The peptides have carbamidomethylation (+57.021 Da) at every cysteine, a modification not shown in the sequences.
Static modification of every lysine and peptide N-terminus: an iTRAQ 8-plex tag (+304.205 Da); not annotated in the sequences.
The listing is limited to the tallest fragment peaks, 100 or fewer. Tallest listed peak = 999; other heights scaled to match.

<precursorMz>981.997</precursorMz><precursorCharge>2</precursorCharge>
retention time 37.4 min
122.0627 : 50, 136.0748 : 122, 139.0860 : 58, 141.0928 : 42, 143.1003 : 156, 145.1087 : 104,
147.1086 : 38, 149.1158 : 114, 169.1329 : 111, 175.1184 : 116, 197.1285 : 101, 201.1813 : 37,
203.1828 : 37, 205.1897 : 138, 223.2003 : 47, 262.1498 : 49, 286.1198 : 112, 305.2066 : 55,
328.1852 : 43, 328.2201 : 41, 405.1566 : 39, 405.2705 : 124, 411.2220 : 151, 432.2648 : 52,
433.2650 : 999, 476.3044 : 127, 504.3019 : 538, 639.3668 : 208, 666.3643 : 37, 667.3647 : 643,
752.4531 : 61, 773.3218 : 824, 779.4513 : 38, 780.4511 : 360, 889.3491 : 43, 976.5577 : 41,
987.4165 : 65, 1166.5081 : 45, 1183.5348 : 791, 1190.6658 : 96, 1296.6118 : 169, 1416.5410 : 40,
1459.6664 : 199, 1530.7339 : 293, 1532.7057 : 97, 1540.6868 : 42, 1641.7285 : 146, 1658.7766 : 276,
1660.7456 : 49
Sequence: QAYLPVVDYSTCSR (confident, 99%)
Formula: C79[13C]7H135N22[15N]O27S
Share of listed intensity explained: 77%
Source protein: pancreatic elastase (Ela3, B2ZA46)
Neutral mass: 1961.979 Da
Residues the ladder does not order: P5-V6, V7-D8, Y9-C12
Matched peaks: 175.12 is y1; 262.15 is y2; 773.32 is y6; 987.42 is y8; 1183.53 is y10; 1296.61 is y11; 1459.67 is y12; 1530.73 is y13; 433.27 is b1; 504.30 is b2; 667.36 is b3; 780.45 is b4; 976.56 is b6; 1190.67 is b8; 405.16 is y3-NH3; 1166.51 is y10-NH3; 405.27 is a1; 476.30 is a2; 639.37 is a3; 752.45 is a4; 169.13 is internal PV-CO; 197.13 is internal PV; 411.22 is internal PVVD; 136.07 is imm(Y)

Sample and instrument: Proteins were cut into peptides with trypsin. Run on Q Exactive.